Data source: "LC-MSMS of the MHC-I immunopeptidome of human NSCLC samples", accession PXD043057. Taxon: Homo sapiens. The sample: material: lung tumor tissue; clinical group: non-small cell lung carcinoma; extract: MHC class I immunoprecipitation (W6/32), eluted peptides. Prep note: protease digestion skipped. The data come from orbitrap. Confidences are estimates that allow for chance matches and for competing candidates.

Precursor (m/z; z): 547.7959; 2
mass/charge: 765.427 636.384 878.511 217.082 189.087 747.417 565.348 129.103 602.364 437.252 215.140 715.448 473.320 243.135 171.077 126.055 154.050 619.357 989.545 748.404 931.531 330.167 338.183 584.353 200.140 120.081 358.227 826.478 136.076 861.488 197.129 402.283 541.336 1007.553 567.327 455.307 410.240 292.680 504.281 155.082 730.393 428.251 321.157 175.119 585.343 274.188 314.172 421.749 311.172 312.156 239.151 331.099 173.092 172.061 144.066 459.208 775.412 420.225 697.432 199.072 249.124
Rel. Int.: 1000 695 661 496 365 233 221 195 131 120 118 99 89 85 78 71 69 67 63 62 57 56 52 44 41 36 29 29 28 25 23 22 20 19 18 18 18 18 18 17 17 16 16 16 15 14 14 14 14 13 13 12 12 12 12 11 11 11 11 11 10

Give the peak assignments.
765.43 -> y6, 636.38 -> y5, 878.51 -> y7, 217.08 -> b2, 189.09 -> a2, 747.42 -> y6-H2O, 565.35 -> y4, 437.25 -> y3, 215.14 -> int(EI-CO), 243.14 -> int(EI), 619.36 -> y5-NH3, 989.55 -> y8-H2O, 748.40 -> y6-NH3, 330.17 -> b3, 338.18 -> y2, 200.14 -> int(AK), 136.08 -> immonium Y, 861.49 -> y7-NH3, 1007.55 -> y8, 455.31 -> int(AKVR), 504.28 -> y8²⁺, 428.25 -> int(EAKV), 321.16 -> y2-NH3, 314.17 -> int(IEA), 312.16 -> b3-H2O, 459.21 -> b4, 420.23 -> y3-NH3, 199.07 -> b2-H2O

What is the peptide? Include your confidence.
#1 SEIEAKVRY [0.99]

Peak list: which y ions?
y2, y3, y4, y5, y6, y7 and y8.

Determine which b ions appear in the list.
b2, b3 and b4.

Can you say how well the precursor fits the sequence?
The theoretical value, m/z 547.7957, yields a relative error of +0.4 ppm.